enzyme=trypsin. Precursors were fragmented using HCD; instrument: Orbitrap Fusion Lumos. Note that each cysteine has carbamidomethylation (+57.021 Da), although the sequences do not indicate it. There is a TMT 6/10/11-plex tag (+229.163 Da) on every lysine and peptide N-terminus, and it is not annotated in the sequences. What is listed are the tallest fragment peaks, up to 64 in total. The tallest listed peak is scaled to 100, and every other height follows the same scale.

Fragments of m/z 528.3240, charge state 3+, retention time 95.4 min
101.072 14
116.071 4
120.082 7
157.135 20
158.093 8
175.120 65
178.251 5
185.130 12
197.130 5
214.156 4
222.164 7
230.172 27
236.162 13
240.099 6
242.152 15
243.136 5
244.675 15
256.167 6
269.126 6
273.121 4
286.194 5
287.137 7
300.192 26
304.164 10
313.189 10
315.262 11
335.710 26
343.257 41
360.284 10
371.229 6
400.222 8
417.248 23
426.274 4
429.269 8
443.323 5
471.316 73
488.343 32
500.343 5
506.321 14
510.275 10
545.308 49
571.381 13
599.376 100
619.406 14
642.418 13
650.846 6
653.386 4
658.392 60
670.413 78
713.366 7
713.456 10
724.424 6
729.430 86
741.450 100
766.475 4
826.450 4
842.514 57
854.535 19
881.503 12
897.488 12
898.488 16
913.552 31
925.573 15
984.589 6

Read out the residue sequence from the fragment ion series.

Converting the precursor at m/z 528.3240 (3+) to neutral mass gives 1581.950 Da.

We read the y series from the C-terminus, starting from water plus a proton (19.018):
y1 175.120: +156.102 = R
y2 304.164: +129.044 = E
y3 417.248: +113.084 = L/I
y4 545.308: +128.060 = Q
y5 658.392: +113.084 = L/I
y6 729.430: +71.038 = A
y7 842.514: +113.084 = L/I
y8 913.552: +71.038 = A
y9 984.589: +71.037 = A
Gap between the last y ion and the whole peptide (MH+): 598.37 = residues not identified by this step

b ions read from the N-terminal end; the starting point is a proton (1.007):
b1 343.257: +342.250 = L/I with the terminal +229.16
b2 471.316: +128.059 = Q
b3 599.376: +128.060 = Q
b4 670.413: +71.037 = A
b5 741.450: +71.037 = A
b6 854.535: +113.085 = L/I
b7 925.573: +71.038 = A

The spectrum matches LQQAALAIQLER, whose calculated mass is 1581.941 Da. The steps do not tell L from I, so the letters chosen there are not shown by the ladders.

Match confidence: 0.99
Fragment matches: 101.072 [imm(Q)], 157.135 [internal-AL-CO], 158.093 [y1-NH3], 175.120 [y1], 185.130 [internal-AL], 214.156 [internal-IQ-CO], 230.172 [cleaved tag], 242.152 [internal-IQ], 243.136 [internal-LE], 256.167 [internal-AAL], 287.137 [y2-NH3], 304.164 [y2], 313.189 [internal-AIQ], 315.262 [a1], 343.257 [b1], 400.222 [y3-NH3], 417.248 [y3], 426.274 [internal-LAIQ], 443.323 [a2], 471.316 [b2], 545.308 [y4], 571.381 [a3], 599.376 [b3], 642.418 [a4], 653.386 [b4-NH3], 658.392 [y5], 670.413 [b4], 713.456 [a5], 724.424 [b5-NH3], 729.430 [y6], 741.450 [b5], 842.514 [y7], 854.535 [b6], 913.552 [y8], 925.573 [b7], 984.589 [y9]